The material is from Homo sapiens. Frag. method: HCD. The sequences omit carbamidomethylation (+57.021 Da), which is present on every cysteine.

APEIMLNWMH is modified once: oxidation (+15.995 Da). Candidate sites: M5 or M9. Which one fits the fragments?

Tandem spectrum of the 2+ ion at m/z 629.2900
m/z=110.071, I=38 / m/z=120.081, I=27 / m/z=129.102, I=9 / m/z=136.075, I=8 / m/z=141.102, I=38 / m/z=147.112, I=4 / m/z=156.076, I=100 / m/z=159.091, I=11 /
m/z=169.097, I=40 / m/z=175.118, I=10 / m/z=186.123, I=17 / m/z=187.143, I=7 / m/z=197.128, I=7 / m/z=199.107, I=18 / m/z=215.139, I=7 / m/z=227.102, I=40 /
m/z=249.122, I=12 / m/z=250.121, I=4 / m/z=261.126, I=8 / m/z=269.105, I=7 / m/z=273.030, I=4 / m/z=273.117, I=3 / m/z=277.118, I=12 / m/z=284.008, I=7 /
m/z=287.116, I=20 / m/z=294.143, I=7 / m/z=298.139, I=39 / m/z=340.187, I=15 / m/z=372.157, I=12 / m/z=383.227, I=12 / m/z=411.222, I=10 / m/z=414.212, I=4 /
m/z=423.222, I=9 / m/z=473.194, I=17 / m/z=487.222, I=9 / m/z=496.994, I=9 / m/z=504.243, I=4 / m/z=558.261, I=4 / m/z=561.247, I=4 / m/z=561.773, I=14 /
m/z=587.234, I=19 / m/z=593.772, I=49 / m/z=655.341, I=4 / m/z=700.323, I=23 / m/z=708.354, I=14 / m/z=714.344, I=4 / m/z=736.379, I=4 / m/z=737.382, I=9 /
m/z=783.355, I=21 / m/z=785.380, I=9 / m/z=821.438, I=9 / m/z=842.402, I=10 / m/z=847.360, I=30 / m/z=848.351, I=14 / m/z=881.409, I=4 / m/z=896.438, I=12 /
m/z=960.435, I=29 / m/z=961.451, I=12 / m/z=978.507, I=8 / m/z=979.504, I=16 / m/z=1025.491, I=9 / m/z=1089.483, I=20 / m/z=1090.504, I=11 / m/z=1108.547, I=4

The answer is M5, corresponding to APEIM(ox)LNWMH. With the modification on M5 there is a fit to y2 at 287.116, y4 at 587.234 and y5 at 700.323; with it on M9 there is not.

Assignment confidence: 99%
Marked peaks:
156.076 y1
287.116 y2
473.194 y3
587.234 y4
700.323 y5
847.360 y6
960.435 y7
1089.483 y8
593.772 y9^2+
169.097 b2
298.139 b3
411.222 b4
558.261 b5
785.380 b7
269.105 y2-H2O
783.355 y6-CH4SO
896.438 y7-CH4SO
1025.491 y8-CH4SO
561.773 y9-CH4SO^2+
141.102 a2
383.227 a4
199.107 PE-CO internal
227.102 PE internal
261.126 IM(ox) internal
340.187 PEI internal
414.212 LNW internal
487.222 PEIM(ox) internal
561.247 M(ox)LNW internal
714.344 PEIM(ox)LN internal
110.071 imm(H)
159.091 imm(W)